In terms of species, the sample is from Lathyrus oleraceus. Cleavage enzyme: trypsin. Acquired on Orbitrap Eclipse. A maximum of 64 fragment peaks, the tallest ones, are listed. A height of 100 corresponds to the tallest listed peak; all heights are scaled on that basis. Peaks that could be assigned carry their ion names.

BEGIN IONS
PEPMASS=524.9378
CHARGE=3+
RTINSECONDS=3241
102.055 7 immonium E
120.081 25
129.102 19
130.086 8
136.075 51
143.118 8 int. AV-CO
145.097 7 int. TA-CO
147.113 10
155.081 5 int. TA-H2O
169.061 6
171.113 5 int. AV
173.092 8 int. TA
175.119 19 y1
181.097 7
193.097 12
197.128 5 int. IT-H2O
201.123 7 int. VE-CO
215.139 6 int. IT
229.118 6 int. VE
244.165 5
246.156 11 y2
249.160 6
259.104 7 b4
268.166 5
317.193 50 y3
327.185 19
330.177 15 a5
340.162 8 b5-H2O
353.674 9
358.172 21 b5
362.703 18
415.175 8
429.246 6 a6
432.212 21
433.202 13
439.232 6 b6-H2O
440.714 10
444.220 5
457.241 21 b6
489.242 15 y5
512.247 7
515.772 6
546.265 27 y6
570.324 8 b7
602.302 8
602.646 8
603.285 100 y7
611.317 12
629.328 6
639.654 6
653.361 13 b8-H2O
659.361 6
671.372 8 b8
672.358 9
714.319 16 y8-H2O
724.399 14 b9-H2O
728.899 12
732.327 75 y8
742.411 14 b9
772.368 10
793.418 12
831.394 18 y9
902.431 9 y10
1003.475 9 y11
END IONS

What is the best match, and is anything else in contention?
SGGGVVITAVEGGGN[+0.9840]AAR - confident

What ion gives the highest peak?
The peak at m/z 603.285 is assigned to y7, which represents the last 7 residues (GGGNAAR), charge 1+.

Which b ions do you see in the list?
b4, b5, b6, b7, b8 and b9.

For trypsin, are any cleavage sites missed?
Zero.